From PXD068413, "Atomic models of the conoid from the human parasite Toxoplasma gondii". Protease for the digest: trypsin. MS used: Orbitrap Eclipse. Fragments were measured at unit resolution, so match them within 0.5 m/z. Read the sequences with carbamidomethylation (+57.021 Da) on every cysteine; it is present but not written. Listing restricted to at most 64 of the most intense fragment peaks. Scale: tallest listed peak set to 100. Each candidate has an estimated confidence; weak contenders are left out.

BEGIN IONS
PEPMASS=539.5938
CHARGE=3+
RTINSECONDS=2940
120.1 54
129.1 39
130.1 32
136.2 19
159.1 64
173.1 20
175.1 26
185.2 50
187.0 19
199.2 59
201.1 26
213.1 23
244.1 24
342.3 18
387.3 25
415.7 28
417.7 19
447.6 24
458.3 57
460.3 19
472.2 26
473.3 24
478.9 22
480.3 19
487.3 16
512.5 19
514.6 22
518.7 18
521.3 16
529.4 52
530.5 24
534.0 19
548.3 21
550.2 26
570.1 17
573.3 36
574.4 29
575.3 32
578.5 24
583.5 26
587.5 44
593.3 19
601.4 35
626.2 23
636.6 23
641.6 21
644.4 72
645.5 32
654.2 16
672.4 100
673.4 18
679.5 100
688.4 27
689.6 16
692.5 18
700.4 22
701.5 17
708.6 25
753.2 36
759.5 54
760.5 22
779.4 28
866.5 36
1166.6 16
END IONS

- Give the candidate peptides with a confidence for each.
  AERDEAWDDAAVLR
Match confidence: 0.99

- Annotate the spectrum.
  imm(W) 159.1; a2 173.1; y1 175.1; b2 201.1; y3 387.3; y4 458.3; b4 472.2; b8^2 487.3; y5 529.4; y5+i 530.5; y10^2 573.3; b5 601.4; y6 644.4; y6+i 645.5; b6 672.4; b6+i 673.4; y7 759.5; y7+i 760.5

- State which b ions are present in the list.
  b2, b4, b5, b6 and b8.